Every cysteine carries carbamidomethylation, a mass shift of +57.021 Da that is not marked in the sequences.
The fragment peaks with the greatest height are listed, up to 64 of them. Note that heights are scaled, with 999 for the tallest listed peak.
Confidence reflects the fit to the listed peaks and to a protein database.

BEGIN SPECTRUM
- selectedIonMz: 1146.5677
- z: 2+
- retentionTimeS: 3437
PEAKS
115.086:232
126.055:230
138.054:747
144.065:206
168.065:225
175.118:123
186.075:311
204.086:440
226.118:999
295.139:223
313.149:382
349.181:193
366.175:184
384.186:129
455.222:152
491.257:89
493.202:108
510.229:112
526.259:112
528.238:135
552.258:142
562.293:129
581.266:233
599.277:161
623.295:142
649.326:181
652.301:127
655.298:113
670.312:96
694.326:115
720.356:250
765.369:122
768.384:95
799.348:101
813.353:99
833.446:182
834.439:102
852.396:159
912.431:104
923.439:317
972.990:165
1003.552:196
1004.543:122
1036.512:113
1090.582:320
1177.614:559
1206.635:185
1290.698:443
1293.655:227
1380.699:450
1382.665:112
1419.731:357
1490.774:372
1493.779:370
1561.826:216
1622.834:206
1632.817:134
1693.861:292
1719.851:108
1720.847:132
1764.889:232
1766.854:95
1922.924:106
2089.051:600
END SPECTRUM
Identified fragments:
175.118  y1 +R
349.181  y3 +SS
491.257  y5 +AA
562.293  y6 +A
649.326  y7 +S
720.356  y8 +A
833.446  y9 +L
1003.552  y11 +GL
1090.582  y12 +S
1177.614  y13 +S
1290.698  y14 +L
1419.731  y15 +E
1490.774  y16 +A
1561.826  y17 +A
972.990  y21++
528.238  b6
599.277  b7 +A
670.312  b8 +A
799.348  b9 +E
912.431  b10 +L
510.229  b6-H2O
581.266  b7-H2O
652.301  b8-H2O
138.054  HexNAc fragment oxonium
144.065  HexNAc fragment oxonium
168.065  HexNAc-2H2O oxonium
186.075  HexNAc-H2O oxonium
204.086  HexNAc oxonium
2089.051  Y0
226.118  internal-PQ
295.139  internal-SPQ-H2O
313.149  internal-SPQ
384.186  internal-PQSA
455.222  internal-PQSAA
526.259  internal-PQSAAA
Possible peptides:
1) GSPQSAAAELSSGLLASAAASSR with O-linked sugar of composition HexNAc1 (+203.079 Da) (unlocalised) (0.90)
Neutral mass: 2291.121 Da

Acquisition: Taxonomy: Homo sapiens. Conditions of this sample: strain: Fujioka; material: cultured cells, crosslinked nuclear lysate; clinical group: acute myeloid leukemia; treatment: FOXC1 antibody pull-down; extract: RIME immunoprecipitate. The peptides come from proteins digested with trypsin. MS/MS on Q Exactive, fragmentation by HCD.